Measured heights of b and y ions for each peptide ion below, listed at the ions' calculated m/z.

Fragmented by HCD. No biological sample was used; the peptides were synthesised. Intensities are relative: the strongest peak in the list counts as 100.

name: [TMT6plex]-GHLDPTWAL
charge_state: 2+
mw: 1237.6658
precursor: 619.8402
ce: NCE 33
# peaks
132.1019  4 <y1>; 203.1390  10 <y2>; 287.1917  2 <b1>; 326.6844  34 <b4(2+)>
375.2108  15 <b5(2+)>; 389.2183  7 <y3>; 424.2506  11 <b2>; 425.7346  56 <b6(2+)>
490.2660  1 <y4>; 518.7743  19 <b7(2+)>; 537.3347  16 <b3>; 554.2928  12 <b8(2+)>
587.3188  7 <y5>; 652.3616  100 <b4>; 749.4144  3 <b5>; 850.4620  38 <b6>
1036.5414  3 <b7>; 1107.5785  1 <b8>

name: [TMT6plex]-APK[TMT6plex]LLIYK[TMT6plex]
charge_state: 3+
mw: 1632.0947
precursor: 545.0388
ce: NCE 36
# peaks
301.2073  42 <b1>; 376.2757  16 <y1>; 378.2626  11 <b3(2+)>; 434.8047  26 <b4(2+)>
491.3467  47 <b5(2+)>; 539.3391  39 <y2>; 547.8887  27 <b6(2+)>; 618.4282  3 <y6(2+)>
629.4204  9 <b7(2+)>; 652.4232  27 <y3>; 666.9546  100 <y7(2+)>; 755.5180  2 <b3>
765.5072  18 <y4>; 868.6021  2 <b4>; 878.5912  8 <y5>; 981.6861  4 <b5>
1094.7701  4 <b6>

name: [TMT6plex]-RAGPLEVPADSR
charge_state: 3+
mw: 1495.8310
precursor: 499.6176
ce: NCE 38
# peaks
175.1190  7 <y1>; 193.6393  2 <b1(2+)>; 257.6686  3 <b3(2+)>; 262.1510  100 <y2>
273.1375  13 <y5(2+)>; 306.1950  3 <b4(2+)>; 362.7370  5 <b5(2+)>; 377.1779  2 <y3>
386.2713  1 <b1>; 427.2583  57 <b6(2+)>; 448.2150  4 <y4>; 476.7925  18 <b7(2+)>
525.3189  4 <b8(2+)>; 545.2678  24 <y5>; 560.8375  4 <b9(2+)>; 618.3509  32 <b10(2+)>
644.3362  3 <y6>; 724.4667  1 <b5>; 773.3788  2 <y7>; 853.5093  9 <b6>
952.5778  2 <b7>

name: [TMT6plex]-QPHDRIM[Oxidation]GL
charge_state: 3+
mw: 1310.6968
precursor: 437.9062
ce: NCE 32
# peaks
132.1019  29 <y1>; 189.1234  21 <y2>; 296.6739  17 <b3(2+)>; 336.1588  5 <y3>
358.2288  100 <b1>; 429.2185  3 <y7(2+)>; 455.2816  9 <b2>; 477.7449  4 <y8(2+)>
488.7799  21 <b6(2+)>; 562.2976  11 <b7(2+)>; 590.8083  14 <b8(2+)>; 605.3439  6 <y5>
707.3674  6 <b4>; 720.3709  23 <y6>; 857.4298  3 <y7>; 954.4825  2 <y8>

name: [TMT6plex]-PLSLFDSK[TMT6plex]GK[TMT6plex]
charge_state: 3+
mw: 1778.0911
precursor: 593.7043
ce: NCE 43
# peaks
327.2230  4 <b1>; 376.2757  20 <y1>; 395.7812  5 <y3(2+)>; 433.2972  36 <y2>
439.2972  100 <y4(2+)>; 440.3070  32 <b2>; 496.8107  7 <y5(2+)>; 527.3391  35 <b3>
570.3448  12 <y6(2+)>; 626.8869  8 <y7(2+)>; 640.4232  15 <b4>; 670.4030  17 <y8(2+)>
673.9078  2 <b8(2+)>; 702.4186  3 <b9(2+)>; 726.9449  7 <y9(2+)>; 787.4915  7 <b5>
790.5551  2 <y3>; 877.5871  10 <y4>; 902.5185  27 <b6>; 989.5505  2 <b7>
992.6141  7 <y5>; 1139.6825  6 <y6>; 1252.7666  1 <y7>; 1339.7986  3 <y8>
1452.8827  1 <y9>

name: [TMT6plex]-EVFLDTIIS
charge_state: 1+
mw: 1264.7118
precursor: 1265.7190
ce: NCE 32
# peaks
359.2128  22 <b1>; 458.2812  31 <b2>; 605.3496  47 <b3>; 718.4337  32 <b4>
833.4606  100 <b5>; 934.5083  77 <b6>; 1047.5924  49 <b7>; 1160.6764  36 <b8>

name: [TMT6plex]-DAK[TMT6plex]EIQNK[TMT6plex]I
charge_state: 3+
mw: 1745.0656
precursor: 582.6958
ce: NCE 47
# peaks
132.1019  3 <y1>; 345.1971  100 <b1>; 387.2497  18 <b3(2+)>; 416.2343  35 <b2>
451.7710  86 <b4(2+)>; 487.2976  5 <y6(2+)>; 489.3598  28 <y2>; 508.3130  19 <b5(2+)>
572.3423  23 <b6(2+)>; 603.4027  39 <y3>; 629.3638  17 <b7(2+)>; 665.9266  4 <y7(2+)>
701.4451  9 <y8(2+)>; 731.4613  31 <y4>; 773.4922  9 <b3>; 844.5453  15 <y5>
902.5347  19 <b4>; 973.5880  7 <y6>; 1015.6188  6 <b5>; 1143.6774  5 <b6>
1257.7203  5 <b7>

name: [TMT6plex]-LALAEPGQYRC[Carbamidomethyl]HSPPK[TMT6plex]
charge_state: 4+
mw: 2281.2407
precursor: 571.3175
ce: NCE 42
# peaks
237.1679  15 <y2(2+)>; 285.6943  16 <y3(2+)>; 343.2543  17 <b1>; 376.2757  49 <y1>
414.2914  41 <b2>; 473.3285  100 <y2>; 527.3754  49 <b3>; 570.3813  19 <y3>
598.4125  35 <b4>; 637.3373  2 <y8(2+)>; 657.4133  4 <y4>; 664.8798  3 <b10(2+)>
701.3666  1 <y9(2+)>; 727.4551  18 <b5>; 729.8773  4 <y10(2+)>; 744.8951  2 <b11(2+)>
778.4037  10 <y11(2+)>; 813.4246  1 <b12(2+)>

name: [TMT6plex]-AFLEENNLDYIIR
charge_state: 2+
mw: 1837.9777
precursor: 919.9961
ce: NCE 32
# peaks
175.1190  50 <y1>; 301.2073  50 <b1>; 448.2757  40 <b2>; 561.3598  30 <b3>
564.3504  100 <y4>; 690.4024  40 <b4>; 819.4450  20 <b5>; 933.4879  10 <b6>
1020.5472  20 <y8>; 1047.5309  20 <b7>; 1149.5898  20 <y9>; 1275.6418  60 <b9>
1278.6324  20 <y10>; 1391.7166  20 <y11>; 1438.7052  10 <b10>; 1538.7849  20 <y12>

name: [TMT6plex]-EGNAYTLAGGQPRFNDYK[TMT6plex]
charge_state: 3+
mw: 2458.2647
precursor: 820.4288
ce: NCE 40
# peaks
359.2128  37 <b1>; 376.2757  100 <y1>; 416.2343  12 <b2>; 530.2772  39 <b3>
539.3391  84 <y2>; 584.8193  6 <y7(2+)>; 601.3143  56 <b4>; 654.3660  11 <y3>
705.8700  5 <y10(2+)>; 764.3776  38 <b5>; 768.4089  20 <y4>; 797.9306  11 <y12(2+)>
865.4253  48 <b6>; 915.4774  21 <y5>; 929.9861  10 <y14(2+)>; 960.9737  40 <b16(2+)>
965.5046  6 <y15(2+)>; 978.5094  25 <b7>; 1049.5465  18 <b8>; 1051.0369  11 <y17(2+)>
1106.5680  11 <b9>; 1163.5895  14 <b10>; 1291.6479  8 <b11>; 1410.7328  10 <y10>
1481.7699  14 <y11>